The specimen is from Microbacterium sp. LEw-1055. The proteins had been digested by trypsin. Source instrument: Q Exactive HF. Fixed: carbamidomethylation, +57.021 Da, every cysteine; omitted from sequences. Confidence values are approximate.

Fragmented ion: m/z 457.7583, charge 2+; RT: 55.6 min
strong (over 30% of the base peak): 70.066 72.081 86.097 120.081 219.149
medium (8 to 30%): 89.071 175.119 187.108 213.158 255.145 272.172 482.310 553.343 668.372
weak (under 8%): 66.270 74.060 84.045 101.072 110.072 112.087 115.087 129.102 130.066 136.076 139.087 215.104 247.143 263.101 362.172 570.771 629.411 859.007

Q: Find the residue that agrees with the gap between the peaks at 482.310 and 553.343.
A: Difference 71.033, in line with alanine (A) (residue mass 71.037).

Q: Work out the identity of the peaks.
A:
70.066  immonium P
72.081  immonium V
86.097  immonium L/I
112.087  immonium R-17
120.081  immonium F
175.119  y1
219.149  a2
247.143  b2
255.145  y2-17
263.101  int FD
272.172  y2
362.172  b3
482.310  y4
553.343  y5
668.372  y6

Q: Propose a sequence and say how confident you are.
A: VFDAPLPR
Conf.: secure